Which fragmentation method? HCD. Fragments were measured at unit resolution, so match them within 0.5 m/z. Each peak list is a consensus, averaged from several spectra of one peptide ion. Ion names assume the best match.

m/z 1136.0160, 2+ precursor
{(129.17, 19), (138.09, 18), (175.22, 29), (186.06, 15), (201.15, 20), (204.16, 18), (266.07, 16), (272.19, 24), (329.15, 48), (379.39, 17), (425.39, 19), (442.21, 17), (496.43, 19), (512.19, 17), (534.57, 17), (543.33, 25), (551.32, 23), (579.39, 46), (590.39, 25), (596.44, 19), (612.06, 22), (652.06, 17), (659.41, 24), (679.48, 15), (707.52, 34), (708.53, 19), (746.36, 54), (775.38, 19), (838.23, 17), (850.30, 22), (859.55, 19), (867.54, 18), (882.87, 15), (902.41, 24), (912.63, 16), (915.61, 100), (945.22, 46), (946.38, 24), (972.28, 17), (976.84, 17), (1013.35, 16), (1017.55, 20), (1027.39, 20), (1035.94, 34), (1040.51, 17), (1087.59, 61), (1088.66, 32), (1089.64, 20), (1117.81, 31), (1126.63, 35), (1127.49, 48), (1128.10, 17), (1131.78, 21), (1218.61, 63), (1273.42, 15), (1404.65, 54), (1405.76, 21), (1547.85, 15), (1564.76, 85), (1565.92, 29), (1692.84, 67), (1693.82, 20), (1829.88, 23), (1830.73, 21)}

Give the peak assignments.
175.22 is y1; 496.43 is y4; 659.41 is y5; 746.36 is y6; 859.55 is y7; 1017.55 is y9; 1131.78 is y10; 1218.61 is y11; 1404.65 is y12; 1564.76 is y13; 1692.84 is y14; 1829.88 is y15; 915.61 is y15^2; 972.28 is y16^2; 1035.94 is y17^2; 201.15 is b2; 329.15 is b3; 442.21 is b4; 579.39 is b5; 707.52 is b6; 867.54 is b7; 850.30 is b7-NH3; 551.32 is a5; 679.48 is a6; 425.39 is y3 or b4-NH3; 1127.49 is p-H2O^2; 708.53 is b6+i; 1405.76 is y12+i; 1565.92 is y13+i; 1693.82 is y14+i; 1830.73 is y15+i

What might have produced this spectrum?
AEQIHQC[+57.0215]WSNGTLSYASYR (confidence 99%)

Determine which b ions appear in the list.
b2, b3, b4, b5, b6 and b7.

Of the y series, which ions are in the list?
y1, y4, y5, y6, y7, y9, y10, y11, y12, y13, y14, y15, y16 and y17.